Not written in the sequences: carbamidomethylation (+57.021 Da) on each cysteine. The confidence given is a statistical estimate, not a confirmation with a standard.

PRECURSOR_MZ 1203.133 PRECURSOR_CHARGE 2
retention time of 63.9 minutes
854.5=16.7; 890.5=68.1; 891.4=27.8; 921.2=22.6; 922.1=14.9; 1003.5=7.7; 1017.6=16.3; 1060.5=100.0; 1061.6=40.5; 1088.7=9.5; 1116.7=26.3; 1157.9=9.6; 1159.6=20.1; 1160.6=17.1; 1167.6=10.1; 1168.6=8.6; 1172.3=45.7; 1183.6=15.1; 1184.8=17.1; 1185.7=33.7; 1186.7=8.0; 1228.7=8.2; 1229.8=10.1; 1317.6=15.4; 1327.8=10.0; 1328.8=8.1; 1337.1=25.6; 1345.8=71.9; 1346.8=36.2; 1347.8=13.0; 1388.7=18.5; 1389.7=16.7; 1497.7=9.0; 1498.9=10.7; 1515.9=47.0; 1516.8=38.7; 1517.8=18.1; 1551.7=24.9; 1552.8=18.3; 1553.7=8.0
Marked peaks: {"854.5": "b8", "890.5": "y8", "891.4": "y8 isotope", "1003.5": "y9", "1017.6": "b9", "1060.5": "y10", "1061.6": "y10 isotope", "1088.7": "b10", "1159.6": "y11", "1160.6": "y11 isotope", "1228.7": "b12-H2O", "1317.6": "y13", "1327.8": "b13-H2O", "1345.8": "b13", "1346.8": "b13 isotope", "1388.7": "y14", "1389.7": "y14 isotope", "1498.9": "b15-NH3", "1515.9": "b15", "1516.8": "b15 isotope", "1551.7": "y15", "1552.8": "y15 isotope"}
Candidate: QIVDILTAYASAVGIGTTQVQQE, 90%
Formula: C105H173N27O37 | Theoretical neutral mass: 2404.2486 Da | Bond coverage: 7 of 22 | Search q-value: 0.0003 | Measured neutral mass: 2404.251 Da | Residues the ladder does not order: Q1-A8, S11-A12, G16-E23

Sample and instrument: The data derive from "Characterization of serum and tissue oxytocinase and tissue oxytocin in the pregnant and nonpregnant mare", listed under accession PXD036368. The sample derives from Equus caballus. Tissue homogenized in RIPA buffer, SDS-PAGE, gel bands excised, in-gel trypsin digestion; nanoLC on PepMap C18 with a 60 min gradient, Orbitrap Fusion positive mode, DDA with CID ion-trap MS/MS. Protein digestion was performed with trypsin. Analysis was carried out on Orbitrap Fusion. Expect fragment mass errors of up to 0.5 m/z.